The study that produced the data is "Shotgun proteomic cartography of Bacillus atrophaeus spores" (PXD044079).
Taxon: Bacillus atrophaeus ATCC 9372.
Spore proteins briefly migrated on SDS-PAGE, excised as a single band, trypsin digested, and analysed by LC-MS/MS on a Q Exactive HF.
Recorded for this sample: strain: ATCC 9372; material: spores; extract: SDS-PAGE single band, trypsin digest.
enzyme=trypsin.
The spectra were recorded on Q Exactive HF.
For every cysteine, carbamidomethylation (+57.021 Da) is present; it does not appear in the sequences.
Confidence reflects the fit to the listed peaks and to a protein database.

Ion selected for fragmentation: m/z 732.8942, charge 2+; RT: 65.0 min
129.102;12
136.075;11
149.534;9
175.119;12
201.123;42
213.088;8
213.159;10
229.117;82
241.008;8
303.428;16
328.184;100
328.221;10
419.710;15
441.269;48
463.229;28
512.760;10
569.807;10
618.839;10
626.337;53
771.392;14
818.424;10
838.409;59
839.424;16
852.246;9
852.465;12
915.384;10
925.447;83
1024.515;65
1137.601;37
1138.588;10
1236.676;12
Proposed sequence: DIVIVSPDHGGVTR
Confidence in the match: 0.99
Modifications: none
Molecular formula: C63H105N19O21
Calculated mass: 1463.7732 Da
Precursor error: +0.4 ppm
Explained intensity: 81%
Bond coverage: 7 of 13
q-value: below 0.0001
Source protein: Ribose-phosphate pyrophosphokinase (prs, A0ABM5M3B0)
Position in protein: 168-181
Taxon: Bacillus atrophaeus
Peak assignments: 328.184 (b3), 925.447 (y9), 229.117 (b2), 1024.515 (y10), 838.409 (y8), 626.337 (y6), 441.269 (b4), 201.123 (a2), 1137.601 (y11), 463.229 (y9++), 419.710 (y8++), 175.119 (y1), 1236.676 (y12), 213.159 (int(IV)), 512.760 (y10++), 618.839 (y12++), 213.088 (int(PD))